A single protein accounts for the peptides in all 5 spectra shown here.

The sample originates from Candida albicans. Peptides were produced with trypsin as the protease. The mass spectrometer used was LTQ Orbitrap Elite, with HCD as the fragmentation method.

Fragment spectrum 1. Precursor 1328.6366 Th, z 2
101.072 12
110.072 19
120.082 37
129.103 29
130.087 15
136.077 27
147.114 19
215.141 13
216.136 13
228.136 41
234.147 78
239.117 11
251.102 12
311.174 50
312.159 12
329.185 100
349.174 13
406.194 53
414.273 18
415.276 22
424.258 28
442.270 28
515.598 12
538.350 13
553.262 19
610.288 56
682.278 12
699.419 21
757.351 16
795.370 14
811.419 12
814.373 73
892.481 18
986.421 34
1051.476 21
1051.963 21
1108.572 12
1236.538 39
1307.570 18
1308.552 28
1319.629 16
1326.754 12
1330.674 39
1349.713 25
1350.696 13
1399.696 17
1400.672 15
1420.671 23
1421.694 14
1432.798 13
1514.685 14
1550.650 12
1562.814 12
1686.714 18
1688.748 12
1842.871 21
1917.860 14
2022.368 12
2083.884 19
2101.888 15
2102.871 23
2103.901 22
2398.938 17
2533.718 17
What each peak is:
ion	m/z
y1 +K	147.114
y2 +S	234.147
y3 +D	349.174
y4 +G	406.194
y5 +F	553.262
y6 +G	610.288
y7 +F	757.351
y8 +G	814.373
y10 +GD	986.421
y12 +SY	1236.538
y13 +A	1307.570
y16 +HEL	1686.714
y20	2101.888
y20(2+)	1051.476
b2 +LN	228.136
b3 +T	329.185
b4 +L	442.270
b12	1349.713
b17	1842.871
y1-18	129.103
y1-17	130.087
y2-18	216.136
y20-18	2083.884
b3-18	311.174
b3-17	312.159
b4-18	424.258
a4	414.273
p-18(2+)	1319.629
internal TL	215.141
internal SY	251.102
Q immonium	101.072
H immonium	110.072
F immonium	120.082
Y immonium	136.077
Peptide call: LNTLIGQTEHELASYGDGFGFGDSK (99%)

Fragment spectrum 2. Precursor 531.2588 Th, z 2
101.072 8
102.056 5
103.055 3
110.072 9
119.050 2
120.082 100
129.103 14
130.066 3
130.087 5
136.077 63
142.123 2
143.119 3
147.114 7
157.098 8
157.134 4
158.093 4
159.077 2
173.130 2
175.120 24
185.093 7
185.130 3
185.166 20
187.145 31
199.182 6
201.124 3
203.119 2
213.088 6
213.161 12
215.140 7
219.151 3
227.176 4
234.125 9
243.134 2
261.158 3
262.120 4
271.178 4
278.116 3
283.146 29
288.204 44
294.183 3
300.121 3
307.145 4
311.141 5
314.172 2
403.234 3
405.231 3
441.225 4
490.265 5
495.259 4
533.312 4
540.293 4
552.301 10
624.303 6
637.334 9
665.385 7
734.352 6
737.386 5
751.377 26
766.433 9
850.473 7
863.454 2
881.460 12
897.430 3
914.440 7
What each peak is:
ion	m/z
y1 +R	175.120
y2 +I	288.204
y3 +D	403.234
y4 +S	490.265
y5 +F	637.334
y6 +N	751.377
y7 +Y	914.440
b2 +FY	311.141
y1-17	158.093
y2-17	271.178
y6-17	734.352
a2	283.146
internal NF-28	234.125
internal NF	262.120
internal YN	278.116
F immonium	120.082
Y immonium	136.077
Peptide call: FYNFSDIR (99%)

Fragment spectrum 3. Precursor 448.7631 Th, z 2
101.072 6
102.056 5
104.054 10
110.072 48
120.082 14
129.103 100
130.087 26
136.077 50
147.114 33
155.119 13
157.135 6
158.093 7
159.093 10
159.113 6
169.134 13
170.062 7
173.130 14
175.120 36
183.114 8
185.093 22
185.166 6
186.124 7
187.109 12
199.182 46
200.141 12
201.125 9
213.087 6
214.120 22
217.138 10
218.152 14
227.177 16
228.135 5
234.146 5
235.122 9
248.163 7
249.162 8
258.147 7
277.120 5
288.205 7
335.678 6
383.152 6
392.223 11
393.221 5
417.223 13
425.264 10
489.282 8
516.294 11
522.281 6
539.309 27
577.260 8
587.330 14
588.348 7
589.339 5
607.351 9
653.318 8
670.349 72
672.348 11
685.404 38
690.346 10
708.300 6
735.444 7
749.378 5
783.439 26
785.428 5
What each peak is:
ion	m/z
y1 +R	175.120
y2 +I	288.205
y3 +H	425.264
y4 +N	539.309
y5 +M	670.349
y5(2+)	335.678
y6 +L	783.439
y6(2+)	392.223
b2 +IL	227.177
y1-17	158.093
y4-17	522.281
y5-17	653.318
a2	199.182
internal MNH	383.152
M immonium	104.054
H immonium	110.072
Peptide call: ILMNHIR (99%)

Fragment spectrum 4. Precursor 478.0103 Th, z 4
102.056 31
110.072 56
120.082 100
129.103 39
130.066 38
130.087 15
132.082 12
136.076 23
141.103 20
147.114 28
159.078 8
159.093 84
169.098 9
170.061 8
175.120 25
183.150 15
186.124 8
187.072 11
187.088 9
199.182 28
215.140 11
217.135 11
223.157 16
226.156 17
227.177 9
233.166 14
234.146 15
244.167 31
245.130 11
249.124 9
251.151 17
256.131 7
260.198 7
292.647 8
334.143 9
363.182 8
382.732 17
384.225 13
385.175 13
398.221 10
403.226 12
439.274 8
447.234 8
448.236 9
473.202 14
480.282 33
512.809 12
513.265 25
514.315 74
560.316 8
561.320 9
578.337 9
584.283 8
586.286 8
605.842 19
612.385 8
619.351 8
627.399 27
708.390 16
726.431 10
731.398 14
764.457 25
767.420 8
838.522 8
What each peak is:
ion	m/z
y1 +R	175.120
y4 +PNK	514.315
y5 +I	627.399
y6 +H	764.457
y6(2+)	382.732
y7(2+) +L	439.274
y8(2+) +F	512.809
y10(2+) +GE	605.842
b2 +KP	226.156
b4 +SA	384.225
b5 +E	513.265
internal SA	159.078
internal GE	187.072
internal LH-28	223.157
internal LH	251.151
internal PSA	256.131
internal GEF	334.143
internal PSAE	385.175
internal FLH	398.221
E immonium	102.056
H immonium	110.072
F immonium	120.082
W immonium	159.093
Peptide call: KPSAEWGEFLHIPNKR (99%)

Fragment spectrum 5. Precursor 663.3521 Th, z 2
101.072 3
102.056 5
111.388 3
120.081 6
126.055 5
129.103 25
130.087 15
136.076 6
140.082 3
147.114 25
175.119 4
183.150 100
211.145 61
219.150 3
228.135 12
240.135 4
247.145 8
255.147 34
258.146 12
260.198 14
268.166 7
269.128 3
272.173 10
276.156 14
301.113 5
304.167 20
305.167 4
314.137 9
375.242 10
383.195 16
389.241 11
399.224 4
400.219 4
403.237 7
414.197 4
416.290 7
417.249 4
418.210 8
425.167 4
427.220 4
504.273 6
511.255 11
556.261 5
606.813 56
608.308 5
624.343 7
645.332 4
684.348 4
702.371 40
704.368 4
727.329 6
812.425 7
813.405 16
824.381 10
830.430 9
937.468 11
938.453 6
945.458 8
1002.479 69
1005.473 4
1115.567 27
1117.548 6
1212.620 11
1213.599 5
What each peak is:
ion	m/z
y1 +K	147.114
y2 +E	276.156
y3 +I	389.241
y4 +D	504.273
y6 +PT	702.371
y7 +Q	830.430
y8 +D	945.458
y9 +G	1002.479
y10 +I	1115.567
y11 +P	1212.620
y11(2+)	606.813
b2 +IP	211.145
b6	624.343
b9 +PTD	937.468
y1-18	129.103
y1-17	130.087
y2-18	258.146
y7-18	812.425
y7-17	813.405
b7-17	704.368
a2	183.150
internal PIG	268.166
internal GDQ	301.113
internal PTD	314.137
internal PIGD	383.195
internal PTDI	427.220
internal PIGDQ	511.255
internal PTDIE	556.261
internal PIGDQP	608.308
Q immonium	101.072
E immonium	102.056
Peptide call: IPIGDQPTDIEK (99%)

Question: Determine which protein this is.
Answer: dynamin GTPase (DNM1, A0A1D8PKC9).

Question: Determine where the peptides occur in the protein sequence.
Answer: KPSAEWGEFLHIPNKR (122-137), FYNFSDIR (138-145), IPIGDQPTDIEK (190-201), ILMNHIR (331-337), LNTLIGQTEHELASYGDGFGFGDSK (347-371).

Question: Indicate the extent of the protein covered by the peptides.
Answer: Residues covered: 68; residues in the protein: 866; coverage: 8%.